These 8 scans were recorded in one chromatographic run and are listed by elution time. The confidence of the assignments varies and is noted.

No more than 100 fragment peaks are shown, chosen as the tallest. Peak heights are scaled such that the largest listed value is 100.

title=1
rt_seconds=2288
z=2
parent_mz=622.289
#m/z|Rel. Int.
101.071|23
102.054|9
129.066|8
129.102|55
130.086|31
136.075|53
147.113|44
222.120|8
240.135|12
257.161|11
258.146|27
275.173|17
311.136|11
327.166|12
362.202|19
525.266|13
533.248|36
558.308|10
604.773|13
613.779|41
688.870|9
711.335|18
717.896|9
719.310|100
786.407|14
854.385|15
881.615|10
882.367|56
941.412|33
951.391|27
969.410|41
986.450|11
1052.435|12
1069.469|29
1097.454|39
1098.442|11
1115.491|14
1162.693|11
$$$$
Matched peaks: {"101.071": "imm Q", "102.054": "imm E", "129.102": "y(1)-H2O", "130.086": "y(1)-NH3", "136.075": "imm Y", "147.113": "y(1)", "257.161": "y(2)-H2O", "258.146": "y(2)-NH3", "275.173": "y(2)", "362.202": "y(3)", "525.266": "y(4)", "533.248": "b(4)", "613.779": "prec-NH3 2+", "711.335": "y(6)", "719.310": "b(6)", "882.367": "b(7)", "941.412": "a(8)", "951.391": "b(8)-H2O", "969.410": "b(8)", "1069.469": "y(9)-H2O", "1097.454": "b(9)"}
Call: RFNN[Deamidated]GEYSQK
Confidence in the match: 0.98

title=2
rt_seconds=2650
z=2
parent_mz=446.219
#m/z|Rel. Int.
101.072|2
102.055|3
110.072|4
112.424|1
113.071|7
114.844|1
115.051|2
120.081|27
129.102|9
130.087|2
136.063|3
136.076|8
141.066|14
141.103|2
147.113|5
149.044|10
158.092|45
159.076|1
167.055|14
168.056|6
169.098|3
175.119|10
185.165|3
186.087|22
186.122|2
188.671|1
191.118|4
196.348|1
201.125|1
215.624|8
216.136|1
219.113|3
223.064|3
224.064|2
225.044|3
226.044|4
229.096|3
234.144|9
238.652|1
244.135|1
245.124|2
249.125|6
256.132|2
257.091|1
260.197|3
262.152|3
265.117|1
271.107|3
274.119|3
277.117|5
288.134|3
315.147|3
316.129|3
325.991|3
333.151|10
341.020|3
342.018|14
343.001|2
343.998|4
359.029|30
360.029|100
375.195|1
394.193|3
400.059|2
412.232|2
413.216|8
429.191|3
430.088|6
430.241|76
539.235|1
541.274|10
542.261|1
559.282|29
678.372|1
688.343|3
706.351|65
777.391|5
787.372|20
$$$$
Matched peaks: {"102.055": "imm E", "120.081": "imm F", "141.066": "int AS-H2O", "141.103": "int PA-CO", "158.092": "a(2)", "159.076": "int AS", "169.098": "int PA", "175.119": "y(1)", "186.087": "b(2)", "191.118": "int AF-CO", "215.624": "y(4) 2+", "219.113": "int AF", "245.124": "y(2)-NH3", "249.125": "int FE-CO", "262.152": "y(2)", "277.117": "int FE", "315.147": "b(3)-H2O", "316.129": "b(3)-NH3", "412.232": "y(4)-H2O", "413.216": "y(4)-NH3", "430.241": "y(4)", "541.274": "y(5)-H2O", "542.261": "y(5)-NH3", "559.282": "y(5)", "688.343": "y(6)-H2O", "706.351": "y(6)", "777.391": "y(7)"}
Call: NAFEPASR
Confidence in the match: 0.99

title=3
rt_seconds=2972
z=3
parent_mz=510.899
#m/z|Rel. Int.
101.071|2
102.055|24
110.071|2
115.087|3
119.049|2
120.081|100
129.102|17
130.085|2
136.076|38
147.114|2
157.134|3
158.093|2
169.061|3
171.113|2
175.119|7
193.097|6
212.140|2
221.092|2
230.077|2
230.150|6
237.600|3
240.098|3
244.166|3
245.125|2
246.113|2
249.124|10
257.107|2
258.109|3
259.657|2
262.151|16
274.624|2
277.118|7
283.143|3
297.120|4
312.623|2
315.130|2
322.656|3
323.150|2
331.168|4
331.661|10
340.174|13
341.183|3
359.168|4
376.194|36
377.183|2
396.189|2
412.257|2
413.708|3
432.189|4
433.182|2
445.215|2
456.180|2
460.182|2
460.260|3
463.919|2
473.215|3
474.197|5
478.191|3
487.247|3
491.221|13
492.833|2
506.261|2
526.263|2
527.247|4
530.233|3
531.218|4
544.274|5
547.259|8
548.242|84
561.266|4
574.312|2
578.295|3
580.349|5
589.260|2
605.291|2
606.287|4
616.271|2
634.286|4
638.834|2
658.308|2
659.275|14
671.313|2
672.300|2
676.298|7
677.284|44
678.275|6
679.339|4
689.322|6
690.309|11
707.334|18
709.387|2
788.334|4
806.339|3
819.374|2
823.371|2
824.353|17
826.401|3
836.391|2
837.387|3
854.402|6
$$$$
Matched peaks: {"101.071": "imm Q", "102.055": "imm E", "120.081": "imm F", "136.076": "imm Y", "158.093": "y(1)-NH3", "175.119": "y(1)", "193.097": "int GY-CO", "212.140": "b(2)-H2O", "221.092": "int GY", "230.077": "int N[Deamidated]N", "230.150": "b(2)", "237.600": "y(4)-NH3 2+", "240.098": "int EQ-H2O", "245.125": "y(2)-NH3", "246.113": "y(4) 2+", "249.124": "int FE-CO", "258.109": "int EQ", "262.151": "y(2)", "274.624": "y(5) 2+", "277.118": "int FE", "297.120": "int EQG-H2O", "315.130": "int EQG", "341.183": "b(3)-H2O", "359.168": "y(3)-NH3", "376.194": "y(3)", "473.215": "y(4)-H2O", "474.197": "y(4)-NH3", "478.191": "int EQGY", "487.247": "b(4)", "491.221": "y(4)", "526.263": "b(5)-H2O", "527.247": "b(5)-NH3", "530.233": "y(5)-H2O", "531.218": "y(5)-NH3", "544.274": "b(5)", "548.242": "y(5)", "659.275": "y(6)-H2O", "677.284": "y(6)", "679.339": "a(6)", "689.322": "b(6)-H2O", "690.309": "b(6)-NH3", "707.334": "b(6)", "806.339": "y(7)-H2O", "824.353": "y(7)", "836.391": "b(7)-H2O", "854.402": "b(7)"}
Call: TKEQGYFEGN[Deamidated]NSR
Confidence in the match: 0.80
Lower-ranked matches: TKEQGYFEGNN[Deamidated]SR, probability 0.15
The site of the modification is ambiguous.

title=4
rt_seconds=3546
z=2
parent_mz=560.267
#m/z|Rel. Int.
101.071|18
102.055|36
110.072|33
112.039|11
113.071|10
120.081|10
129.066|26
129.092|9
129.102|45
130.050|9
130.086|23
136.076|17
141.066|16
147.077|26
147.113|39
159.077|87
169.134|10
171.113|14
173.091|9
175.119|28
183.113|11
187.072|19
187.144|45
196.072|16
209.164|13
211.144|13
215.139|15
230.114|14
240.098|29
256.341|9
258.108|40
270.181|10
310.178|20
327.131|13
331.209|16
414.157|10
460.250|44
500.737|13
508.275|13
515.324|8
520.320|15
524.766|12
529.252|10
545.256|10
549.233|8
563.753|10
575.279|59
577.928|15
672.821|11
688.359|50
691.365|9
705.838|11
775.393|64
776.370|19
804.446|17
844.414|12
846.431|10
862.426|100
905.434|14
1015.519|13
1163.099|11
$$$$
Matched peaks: {"101.071": "imm Q", "102.055": "a(1)", "130.050": "b(1)", "159.077": "int EG-CO", "175.119": "y(1)", "187.072": "int EG", "230.114": "a(2)", "240.098": "b(2)-H2O", "258.108": "b(2)", "327.131": "b(3)-H2O", "331.209": "y(3)", "414.157": "b(4)-H2O", "460.250": "y(4)", "545.256": "b(5)", "575.279": "y(5)", "688.359": "y(6)", "775.393": "y(7)", "844.414": "y(8)-H2O", "862.426": "y(8)"}
Call: [Formyl]-TQSSLDEGVR
Confidence in the match: 0.85
Lower-ranked matches: T[Formyl]QSSLDEGVR, probability 0.05
The site of the modification is ambiguous.

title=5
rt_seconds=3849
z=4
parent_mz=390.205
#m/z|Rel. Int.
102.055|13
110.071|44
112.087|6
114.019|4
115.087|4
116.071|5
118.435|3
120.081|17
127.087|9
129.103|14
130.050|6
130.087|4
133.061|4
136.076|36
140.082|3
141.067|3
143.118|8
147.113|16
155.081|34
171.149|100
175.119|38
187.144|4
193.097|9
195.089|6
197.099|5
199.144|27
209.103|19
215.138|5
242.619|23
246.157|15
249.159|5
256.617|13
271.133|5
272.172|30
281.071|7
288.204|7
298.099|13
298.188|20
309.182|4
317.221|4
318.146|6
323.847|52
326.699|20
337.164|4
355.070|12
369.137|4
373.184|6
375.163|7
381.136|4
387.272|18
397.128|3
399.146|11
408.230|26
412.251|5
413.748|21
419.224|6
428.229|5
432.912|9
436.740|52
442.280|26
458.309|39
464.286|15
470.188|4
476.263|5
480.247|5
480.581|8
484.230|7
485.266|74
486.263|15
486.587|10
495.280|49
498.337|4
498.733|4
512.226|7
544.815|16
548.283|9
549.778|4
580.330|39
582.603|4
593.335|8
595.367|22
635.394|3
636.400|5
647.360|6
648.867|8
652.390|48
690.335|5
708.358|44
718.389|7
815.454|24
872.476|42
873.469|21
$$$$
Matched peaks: {"110.071": "imm H", "112.087": "imm R-NH3", "136.076": "imm Y", "175.119": "y(1)", "246.157": "y(2)", "369.137": "int C[Carbamidomethyl]HA", "381.136": "b(3)-H2O", "399.146": "b(3)", "413.748": "y(7) 2+", "432.912": "y(11) 3+", "442.280": "y(4)", "470.188": "b(4)", "486.263": "y(12) 3+", "495.280": "y(8) 2+", "544.815": "y(9) 2+", "548.283": "int YLRD", "580.330": "y(10) 2+", "648.867": "y(11) 2+"}
Call: TC[Carbamidomethyl]HAVYLRDPVAR
Confidence in the match: 0.99

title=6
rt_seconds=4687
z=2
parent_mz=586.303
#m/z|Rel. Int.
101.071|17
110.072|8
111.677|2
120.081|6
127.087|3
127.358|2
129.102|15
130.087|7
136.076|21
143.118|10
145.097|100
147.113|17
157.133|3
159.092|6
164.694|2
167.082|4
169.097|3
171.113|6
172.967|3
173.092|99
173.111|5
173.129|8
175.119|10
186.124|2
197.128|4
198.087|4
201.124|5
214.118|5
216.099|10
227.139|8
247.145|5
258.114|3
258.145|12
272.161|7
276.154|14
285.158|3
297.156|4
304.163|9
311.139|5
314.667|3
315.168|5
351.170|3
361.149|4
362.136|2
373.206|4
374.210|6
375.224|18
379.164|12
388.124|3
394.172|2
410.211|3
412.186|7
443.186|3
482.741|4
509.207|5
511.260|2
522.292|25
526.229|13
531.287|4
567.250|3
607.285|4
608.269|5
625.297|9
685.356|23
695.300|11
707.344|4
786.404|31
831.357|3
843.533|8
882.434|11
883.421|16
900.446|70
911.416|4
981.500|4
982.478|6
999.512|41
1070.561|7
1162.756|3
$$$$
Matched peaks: {"120.081": "imm F", "129.102": "y(1)-H2O", "130.087": "y(1)-NH3", "136.076": "imm Y", "143.118": "int AV-CO", "145.097": "a(2)", "147.113": "y(1)", "171.113": "int AV", "173.092": "b(2)", "186.124": "int VN-CO", "198.087": "int NT-H2O", "214.118": "int VN", "216.099": "int NT", "247.145": "int FV", "258.145": "y(2)-H2O", "272.161": "b(3)", "276.154": "y(2)", "285.158": "int AVN", "297.156": "int VNT-H2O", "311.139": "int YF", "315.168": "int VNT", "361.149": "int NTY-H2O", "375.224": "y(3)", "379.164": "int NTY", "412.186": "int TYF", "522.292": "y(4)", "526.229": "int NTYF", "685.356": "y(5)", "786.404": "y(6)", "882.434": "y(7)-H2O", "883.421": "y(7)-NH3", "900.446": "y(7)", "981.500": "y(8)-H2O", "999.512": "y(8)", "1070.561": "y(9)"}
Call: TAVNTYFVEK
Confidence in the match: 0.99

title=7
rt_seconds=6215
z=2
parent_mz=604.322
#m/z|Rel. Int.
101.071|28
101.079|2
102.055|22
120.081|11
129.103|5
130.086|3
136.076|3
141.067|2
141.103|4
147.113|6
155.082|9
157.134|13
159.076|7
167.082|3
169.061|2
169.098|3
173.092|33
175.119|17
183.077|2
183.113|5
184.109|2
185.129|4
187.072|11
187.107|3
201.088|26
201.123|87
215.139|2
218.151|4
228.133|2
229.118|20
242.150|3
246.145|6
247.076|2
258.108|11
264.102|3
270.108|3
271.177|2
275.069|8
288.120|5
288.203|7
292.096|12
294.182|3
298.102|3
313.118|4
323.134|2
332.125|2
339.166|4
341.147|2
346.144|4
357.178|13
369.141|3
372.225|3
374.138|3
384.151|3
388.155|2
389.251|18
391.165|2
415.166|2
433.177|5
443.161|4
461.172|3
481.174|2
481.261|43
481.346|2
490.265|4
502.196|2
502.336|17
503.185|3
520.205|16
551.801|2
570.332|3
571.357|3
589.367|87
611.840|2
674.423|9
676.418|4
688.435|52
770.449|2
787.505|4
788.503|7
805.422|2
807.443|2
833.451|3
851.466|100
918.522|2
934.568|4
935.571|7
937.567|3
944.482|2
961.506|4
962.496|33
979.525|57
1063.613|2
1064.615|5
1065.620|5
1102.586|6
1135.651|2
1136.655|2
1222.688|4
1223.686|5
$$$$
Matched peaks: {"101.071": "imm Q", "169.098": "int VS-H2O", "175.119": "y(1)", "187.107": "int VS", "201.123": "a(2)", "215.139": "int LT", "229.118": "b(2)", "242.150": "int LQ", "264.102": "int QM[Dioxidation]-CO", "271.177": "y(2)-NH3", "288.203": "y(2)", "292.096": "int QM[Dioxidation]", "339.166": "b(3)-H2O", "357.178": "b(3)", "372.225": "y(3)-NH3", "389.251": "y(3)", "391.165": "int QM[Dioxidation]V", "481.261": "y(8)-H2O 2+", "490.265": "y(8) 2+", "502.196": "b(4)-H2O", "502.336": "y(4)", "503.185": "b(4)-NH3", "520.205": "b(4)", "571.357": "y(5)-H2O", "589.367": "y(5)", "688.435": "y(6)", "833.451": "y(7)-H2O", "851.466": "y(7)", "961.506": "y(8)-H2O", "962.496": "y(8)-NH3", "979.525": "y(8)"}
Call: DLQM[Dioxidation]VSLTLR
Confidence in the match: 0.90

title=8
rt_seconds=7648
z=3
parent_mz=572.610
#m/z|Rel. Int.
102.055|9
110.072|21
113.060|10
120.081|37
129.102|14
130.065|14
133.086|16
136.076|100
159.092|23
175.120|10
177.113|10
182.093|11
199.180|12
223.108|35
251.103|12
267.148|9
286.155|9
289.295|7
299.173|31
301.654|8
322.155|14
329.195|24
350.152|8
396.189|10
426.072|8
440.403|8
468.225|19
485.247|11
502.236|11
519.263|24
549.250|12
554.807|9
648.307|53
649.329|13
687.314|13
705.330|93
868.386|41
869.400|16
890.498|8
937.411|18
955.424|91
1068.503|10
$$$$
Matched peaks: {"102.055": "imm E", "136.076": "imm Y", "159.092": "imm W", "175.120": "y(1)", "182.093": "b(2)-H2O", "223.108": "int SY-CO", "251.103": "int SY", "286.155": "int VW", "299.173": "b(3)", "329.195": "y(3)", "468.225": "b(4)-NH3", "485.247": "b(4)", "502.236": "y(4)-NH3", "519.263": "y(4)", "648.307": "b(5)", "687.314": "y(6)-H2O", "705.330": "y(6)", "868.386": "y(7)", "937.411": "y(8)-H2O", "955.424": "y(8)", "1068.503": "b(9)"}
Call: QAVWYISYGEW[Trp->Kynurenin]GPR
Confidence in the match: 0.90

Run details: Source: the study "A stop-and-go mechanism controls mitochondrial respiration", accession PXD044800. The sample comes from Saccharomyces cerevisiae. Sample conditions: material: mitochondria. Peptides were produced with trypsin as the protease. The peptides were measured on Orbitrap Exploris 480.